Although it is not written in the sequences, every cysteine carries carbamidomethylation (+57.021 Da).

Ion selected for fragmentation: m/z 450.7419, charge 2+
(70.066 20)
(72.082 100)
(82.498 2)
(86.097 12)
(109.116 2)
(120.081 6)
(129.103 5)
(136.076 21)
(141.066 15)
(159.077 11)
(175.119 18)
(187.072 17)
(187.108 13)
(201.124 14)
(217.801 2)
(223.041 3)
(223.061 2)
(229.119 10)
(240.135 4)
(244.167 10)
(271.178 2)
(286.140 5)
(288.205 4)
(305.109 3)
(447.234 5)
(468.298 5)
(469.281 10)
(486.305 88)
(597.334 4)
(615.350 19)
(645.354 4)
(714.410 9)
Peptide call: ADVEPTLR
Est. probability: 0.99
Modifications: none | Monoisotopic mass: 899.4712 Da | Precursor error: -2.2 ppm | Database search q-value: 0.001 | Source protein: Prefoldin subunit 3 (SMACR_03704, A0A8S9A2M7) | Residues: 43-50 | Taxon: Sordaria macrospora | Observed mass: 899.469 Da | Order taken from the database: A1-D2, P5-T6
Assigned peaks: 70.066 -> imm(P); 72.082 -> imm(V); 86.097 -> imm(L/I); 159.077 -> a2; 175.119 -> y1; 187.072 -> b2; 201.124 -> VE-CO internal; 229.119 -> VE internal; 271.178 -> y2-NH3; 286.140 -> b3; 288.205 -> y2; 468.298 -> y4-H2O; 469.281 -> y4-NH3; 486.305 -> y4; 597.334 -> y5-H2O; 615.350 -> y5; 714.410 -> y6

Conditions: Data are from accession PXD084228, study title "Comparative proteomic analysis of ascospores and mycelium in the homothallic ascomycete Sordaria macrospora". The biological source of the sample is Sordaria macrospora. Proteins were cut into peptides with trypsin. Instrument: Q Exactive HF, HCD.